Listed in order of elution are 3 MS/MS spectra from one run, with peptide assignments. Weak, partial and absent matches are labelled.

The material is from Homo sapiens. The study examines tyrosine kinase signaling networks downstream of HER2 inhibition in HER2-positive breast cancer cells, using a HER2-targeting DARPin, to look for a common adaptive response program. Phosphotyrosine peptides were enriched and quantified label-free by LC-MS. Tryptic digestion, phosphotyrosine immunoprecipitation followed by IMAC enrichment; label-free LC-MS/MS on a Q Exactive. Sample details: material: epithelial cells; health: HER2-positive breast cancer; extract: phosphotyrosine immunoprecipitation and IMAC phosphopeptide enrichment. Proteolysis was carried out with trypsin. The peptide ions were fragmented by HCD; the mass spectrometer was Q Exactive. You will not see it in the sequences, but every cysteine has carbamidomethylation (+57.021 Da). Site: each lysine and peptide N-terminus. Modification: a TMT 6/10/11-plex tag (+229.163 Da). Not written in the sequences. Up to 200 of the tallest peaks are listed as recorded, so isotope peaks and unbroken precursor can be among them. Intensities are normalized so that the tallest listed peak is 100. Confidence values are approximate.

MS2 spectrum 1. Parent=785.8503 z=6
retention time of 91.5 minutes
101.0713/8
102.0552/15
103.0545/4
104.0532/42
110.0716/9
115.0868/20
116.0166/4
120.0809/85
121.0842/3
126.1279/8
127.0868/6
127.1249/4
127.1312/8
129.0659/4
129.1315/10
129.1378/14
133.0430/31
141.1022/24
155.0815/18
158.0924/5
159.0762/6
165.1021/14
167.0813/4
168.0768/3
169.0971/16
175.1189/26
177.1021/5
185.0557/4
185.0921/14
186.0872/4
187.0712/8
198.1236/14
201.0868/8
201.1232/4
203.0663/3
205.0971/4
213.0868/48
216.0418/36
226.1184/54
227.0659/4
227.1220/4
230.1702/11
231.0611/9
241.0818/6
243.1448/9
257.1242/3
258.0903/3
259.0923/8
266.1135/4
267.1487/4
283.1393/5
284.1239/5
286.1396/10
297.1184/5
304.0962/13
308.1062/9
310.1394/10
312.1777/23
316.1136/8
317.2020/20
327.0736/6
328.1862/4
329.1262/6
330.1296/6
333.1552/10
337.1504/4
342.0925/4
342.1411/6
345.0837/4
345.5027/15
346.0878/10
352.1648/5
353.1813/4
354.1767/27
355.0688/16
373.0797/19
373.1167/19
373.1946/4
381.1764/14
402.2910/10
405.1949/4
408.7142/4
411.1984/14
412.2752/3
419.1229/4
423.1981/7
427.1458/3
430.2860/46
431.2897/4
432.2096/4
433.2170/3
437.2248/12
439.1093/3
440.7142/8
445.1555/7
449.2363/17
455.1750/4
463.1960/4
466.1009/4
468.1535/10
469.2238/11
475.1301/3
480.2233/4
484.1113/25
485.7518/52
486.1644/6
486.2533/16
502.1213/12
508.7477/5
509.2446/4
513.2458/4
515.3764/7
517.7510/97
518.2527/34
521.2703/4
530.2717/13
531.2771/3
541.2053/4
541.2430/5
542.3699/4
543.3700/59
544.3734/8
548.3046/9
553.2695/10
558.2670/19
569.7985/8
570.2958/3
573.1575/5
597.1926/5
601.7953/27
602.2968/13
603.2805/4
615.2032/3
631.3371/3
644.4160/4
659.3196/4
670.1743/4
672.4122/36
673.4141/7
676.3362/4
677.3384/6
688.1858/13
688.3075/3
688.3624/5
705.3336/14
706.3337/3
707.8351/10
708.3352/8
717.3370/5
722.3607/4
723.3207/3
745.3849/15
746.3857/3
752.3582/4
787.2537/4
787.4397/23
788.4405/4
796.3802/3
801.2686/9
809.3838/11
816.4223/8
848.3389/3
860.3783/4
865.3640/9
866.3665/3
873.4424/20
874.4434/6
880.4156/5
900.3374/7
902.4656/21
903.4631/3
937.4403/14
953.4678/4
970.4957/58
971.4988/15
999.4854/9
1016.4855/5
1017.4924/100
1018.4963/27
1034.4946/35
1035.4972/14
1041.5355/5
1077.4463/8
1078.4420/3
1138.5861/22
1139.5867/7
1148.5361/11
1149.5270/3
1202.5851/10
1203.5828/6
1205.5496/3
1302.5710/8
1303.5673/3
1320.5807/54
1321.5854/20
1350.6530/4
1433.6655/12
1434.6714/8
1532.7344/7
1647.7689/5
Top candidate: SLLEDDDMGDLVDAEEY[Phospho]LVPQQGFFCPDPAPGAGGM[Oxidation]VHHR
Estimated confidence: confident
Formula: C198[13C]4H303N51[15N]O70PS3 | Share of listed intensity explained: 86% | Species: Homo sapiens | Order taken from the database: A14-C26, P27-D28, G35-M36
Assignments: 175.12 -> y1 +R | 312.18 -> y2 +H | 449.24 -> y3 +H | 548.30 -> y4 +V | 752.36 -> y6 +GM[Oxidation] | 809.38 -> y7 +G | 405.19 -> y7^2+ | 880.42 -> y8 +A | 440.71 -> y8^2+ | 937.44 -> y9 +G | 469.22 -> y9^2+ | 1034.49 -> y10 +P | 517.75 -> y10^2+ | 345.50 -> y10^3+ | 553.27 -> y11^2+ +A | 1202.59 -> y12 +P | 601.80 -> y12^2+ | 707.84 -> y14^2+ +PD | 317.20 -> b1 +S | 430.29 -> b2 +L | 543.37 -> b3 +L | 672.41 -> b4 +E | 902.47 -> b6 +DD | 1017.49 -> b7 +D | 1148.54 -> b8 +M | 1205.55 -> b9 +G | 1320.58 -> b10 +D | 1433.67 -> b11 +L | 1532.73 -> b12 +V | 1647.77 -> b13 +D | 158.09 -> y1-NH3 | 432.21 -> y3-NH3 | 631.34 -> y5-CH4SO | 688.36 -> y6-CH4SO | 745.38 -> y7-CH4SO | 373.19 -> y7-CH4SO^2+ | 816.42 -> y8-CH4SO | 408.71 -> y8-CH4SO^2+ | 873.44 -> y9-CH4SO | 437.22 -> y9-CH4SO^2+ | 970.50 -> y10-CH4SO | 485.75 -> y10-CH4SO^2+ | 1041.54 -> y11-CH4SO | 521.27 -> y11-CH4SO^2+ | 1138.59 -> y12-CH4SO | 569.80 -> y12-CH4SO^2+ | 412.28 -> b2-H2O | 999.49 -> b7-H2O | 1302.57 -> b10-H2O | 402.29 -> a2 | 515.38 -> a3 | 644.42 -> a4 | 127.09 -> internal PG-CO | 129.07 -> internal GA | 141.10 -> internal PA-CO | 155.08 -> internal PG | 159.08 -> internal DA-CO | 169.10 -> internal PA | 177.10 -> internal GF-CO | 185.09 -> internal PD-CO | 186.09 -> internal QG | 187.07 -> internal DA | 198.12 -> internal PQ-CO | 201.09 -> internal AE | 203.07 -> internal DD-CO | 205.10 -> internal GF | 213.09 -> internal PD | 226.12 -> internal PQ | 231.06 -> internal DD | 241.08 -> internal EE-H2O | 257.12 -> internal QQ | 258.09 -> internal CP | 259.09 -> internal EE | 283.14 -> internal PGAG | 284.12 -> internal DPA | 286.14 -> internal GDL | 304.10 -> internal DMG | 308.11 -> internal FC | 310.14 -> internal PDP | 316.11 -> internal DAE | 328.19 -> internal DLV | 330.13 -> internal AEE | 333.16 -> internal QGF | 345.08 -> internal EY[Phospho]-CO | 346.09 -> internal DDD | 352.16 -> internal GFF | 354.18 -> internal PQQ | 355.07 -> internal EY[Phospho]-H2O | 373.08 -> internal EY[Phospho] | 373.12 -> internal CPD | 381.18 -> internal PDPA | 411.20 -> internal PQQG | 419.12 -> internal DDMG | 445.16 -> internal DAEE | 455.18 -> internal FFC | 468.15 -> internal EY[Phospho]L-H2O | 475.13 -> internal EDDD | 480.22 -> internal QGFF | 484.11 -> internal EEY[Phospho]-H2O | 486.16 -> internal EY[Phospho]L | 502.12 -> internal EEY[Phospho] | 558.27 -> internal PQQGF | 573.16 -> internal AEEY[Phospho] | 615.20 -> internal EEY[Phospho]L | 705.33 -> internal PQQGFF | 101.07 -> immonium Q | 102.06 -> immonium E | 104.05 -> immonium M | 110.07 -> immonium H | 120.08 -> immonium F | 133.04 -> immonium C(cam) | 216.04 -> immonium Y(ph) | 230.17 -> tag ion | 126.13 -> reporter | 127.12 -> reporter | 127.13 -> reporter | 129.13 -> reporter | 129.14 -> reporter | 121.08 -> immonium F isotope | 227.12 -> internal PQ isotope | 431.29 -> b2 isotope | 486.25 -> y10-CH4SO^2+ isotope | 518.25 -> y10^2+ isotope | 544.37 -> b3 isotope | 570.30 -> y12-CH4SO^2+ isotope | 602.30 -> y12^2+ isotope | 673.41 -> b4 isotope | 706.33 -> internal PQQGFF isotope | 708.34 -> y14^2+ isotope | 746.39 -> y7-CH4SO isotope | 874.44 -> y9-CH4SO isotope | 903.46 -> b6 isotope | 971.50 -> y10-CH4SO isotope | 1018.50 -> b7 isotope | 1035.50 -> y10 isotope | 1139.59 -> y12-CH4SO isotope | 1203.58 -> y12 isotope | 1303.57 -> b10-H2O isotope | 1321.59 -> b10 isotope | 1434.67 -> b11 isotope

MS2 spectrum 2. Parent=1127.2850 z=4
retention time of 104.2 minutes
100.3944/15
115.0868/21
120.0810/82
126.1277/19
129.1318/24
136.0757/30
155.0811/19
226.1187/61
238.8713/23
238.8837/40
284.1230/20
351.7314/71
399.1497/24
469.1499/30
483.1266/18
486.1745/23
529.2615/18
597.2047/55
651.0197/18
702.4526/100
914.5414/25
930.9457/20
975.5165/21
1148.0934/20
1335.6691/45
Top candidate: KDPDERPTFEYIQSFLEDYFTATEPQY[Phospho]QPGENL
Estimated confidence: doubtful
Alternative assignments: KDPDERPTFEYIQSFLEDY[Phospho]FTATEPQYQPGENL, doubtful; KDPDERPTFEY[Phospho]IQSFLEDYFTATEPQYQPGENL, doubtful; KDPDERPTFEYIQSFLEDYFTAT[Phospho]EPQYQPGENL, doubtful
These differ only in where the modification sits.
Assignments, taking the likeliest candidate: 529.26 -> y5 | 702.45 -> b2 +KD | 351.73 -> b2^2+ | 914.54 -> b4 +PD | 975.52 -> b12^2+ | 1148.09 -> b15-NH3^2+ | 155.08 -> internal PG | 226.12 -> internal PQ | 284.12 -> internal PGE | 469.15 -> internal PQY[Phospho] | 597.20 -> internal PQY[Phospho]Q | 120.08 -> immonium F | 136.08 -> immonium Y | 126.13 -> reporter | 129.13 -> reporter

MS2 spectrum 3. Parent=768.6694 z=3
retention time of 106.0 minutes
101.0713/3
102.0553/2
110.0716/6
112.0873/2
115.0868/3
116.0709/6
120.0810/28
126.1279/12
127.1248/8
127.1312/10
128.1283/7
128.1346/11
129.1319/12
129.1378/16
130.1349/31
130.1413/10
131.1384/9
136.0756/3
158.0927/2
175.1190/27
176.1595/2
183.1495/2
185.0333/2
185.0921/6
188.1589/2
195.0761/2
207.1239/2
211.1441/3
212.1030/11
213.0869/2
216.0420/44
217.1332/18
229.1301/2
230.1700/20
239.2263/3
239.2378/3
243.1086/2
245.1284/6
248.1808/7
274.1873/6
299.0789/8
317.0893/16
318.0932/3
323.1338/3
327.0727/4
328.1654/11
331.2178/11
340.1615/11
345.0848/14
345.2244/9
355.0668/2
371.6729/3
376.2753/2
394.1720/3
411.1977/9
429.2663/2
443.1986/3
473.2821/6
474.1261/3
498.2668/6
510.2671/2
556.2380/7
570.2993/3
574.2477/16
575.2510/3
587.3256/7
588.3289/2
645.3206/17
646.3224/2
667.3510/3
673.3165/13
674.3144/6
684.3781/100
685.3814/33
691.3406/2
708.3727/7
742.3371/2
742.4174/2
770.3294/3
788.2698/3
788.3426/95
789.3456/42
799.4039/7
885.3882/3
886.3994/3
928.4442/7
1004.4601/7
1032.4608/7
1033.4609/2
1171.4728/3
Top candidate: TY[Phospho]VDPFTY[Phospho]EDPNQAVR
Estimated confidence: confident
Formula: C94[13C]4H145N22[15N]O37P2 | Share of listed intensity explained: 88% | Species: Homo sapiens | Order taken from the database: none
Assignments: 175.12 -> y1 +R | 274.19 -> y2 +V | 345.22 -> y3 +A | 473.28 -> y4 +Q | 587.33 -> y5 +N | 684.38 -> y6 +P | 799.40 -> y7 +D | 928.44 -> y8 +E | 1171.47 -> y9 +Y[Phospho] | 331.22 -> b1 +T | 574.25 -> b2 +Y[Phospho] | 673.32 -> b3 +V | 788.34 -> b4 +D | 885.39 -> b5 +P | 1032.46 -> b6 +F | 158.09 -> y1-NH3 | 570.30 -> y5-NH3 | 667.35 -> y6-NH3 | 556.24 -> b2-H2O | 770.33 -> b4-H2O | 645.32 -> a3 | 185.09 -> internal DP-CO | 212.10 -> internal PN | 213.09 -> internal DP | 217.13 -> internal PF-CO | 243.11 -> internal NQ | 245.13 -> internal PF | 317.09 -> internal TY[Phospho]-CO | 327.07 -> internal TY[Phospho]-H2O | 340.16 -> internal PNQ | 345.08 -> internal TY[Phospho] | 411.20 -> internal PNQA | 474.13 -> internal TY[Phospho]E | 510.27 -> internal PNQAV | 101.07 -> immonium Q | 102.06 -> immonium E | 112.09 -> immonium R-NH3 | 120.08 -> immonium F | 136.08 -> immonium Y | 216.04 -> immonium Y(ph) | 230.17 -> tag ion | 126.13 -> reporter | 127.12 -> reporter | 127.13 -> reporter | 128.13 -> reporter | 128.13 -> reporter | 129.13 -> reporter | 129.14 -> reporter | 130.13 -> reporter | 130.14 -> reporter | 131.14 -> reporter | 318.09 -> internal TY[Phospho]-CO isotope | 575.25 -> b2 isotope | 588.33 -> y5 isotope | 646.32 -> a3 isotope | 674.31 -> b3 isotope | 685.38 -> y6 isotope | 789.35 -> b4 isotope | 886.40 -> b5 isotope | 1033.46 -> b6 isotope